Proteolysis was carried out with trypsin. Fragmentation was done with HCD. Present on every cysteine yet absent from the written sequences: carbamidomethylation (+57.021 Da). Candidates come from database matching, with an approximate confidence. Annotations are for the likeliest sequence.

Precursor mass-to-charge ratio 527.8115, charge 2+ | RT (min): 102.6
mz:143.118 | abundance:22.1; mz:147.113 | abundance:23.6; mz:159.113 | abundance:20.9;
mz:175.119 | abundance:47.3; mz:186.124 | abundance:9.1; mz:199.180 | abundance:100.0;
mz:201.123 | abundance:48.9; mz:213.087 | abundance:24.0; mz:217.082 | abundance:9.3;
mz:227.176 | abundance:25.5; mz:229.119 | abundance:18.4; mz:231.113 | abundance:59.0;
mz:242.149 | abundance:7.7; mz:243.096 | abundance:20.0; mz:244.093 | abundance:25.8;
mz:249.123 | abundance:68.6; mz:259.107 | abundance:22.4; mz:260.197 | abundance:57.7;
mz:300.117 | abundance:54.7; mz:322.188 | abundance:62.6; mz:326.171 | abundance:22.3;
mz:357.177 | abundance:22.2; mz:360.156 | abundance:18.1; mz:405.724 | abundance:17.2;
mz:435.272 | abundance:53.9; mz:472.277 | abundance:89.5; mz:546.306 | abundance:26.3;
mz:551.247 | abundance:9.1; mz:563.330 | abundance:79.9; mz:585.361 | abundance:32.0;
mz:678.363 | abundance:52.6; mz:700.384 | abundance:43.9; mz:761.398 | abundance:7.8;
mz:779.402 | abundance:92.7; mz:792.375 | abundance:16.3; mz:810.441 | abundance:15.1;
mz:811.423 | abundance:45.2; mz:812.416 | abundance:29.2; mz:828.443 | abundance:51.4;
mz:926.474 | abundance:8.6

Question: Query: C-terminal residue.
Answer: Lysine [K].

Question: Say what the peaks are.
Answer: 147.113 = y1, 260.197 = y2, 472.277 = y4, 585.361 = y5, 700.384 = y6, 828.443 = y7, 227.176 = b2, 810.441 = y7-H2O, 811.423 = y7-NH3, 405.724 = y7-H2O(2+), 199.180 = a2, 326.171 = int. DLP, 357.177 = int. LQD

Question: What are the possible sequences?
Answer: LLQDLPDLK [0.99]
Looks chimeric with: EFTDQIFR/2 at m/z 528.26, with 175.119 = y1, 322.188 = y2, 435.272 = y3, 563.330 = y4, 779.402 = y6, 926.474 = y7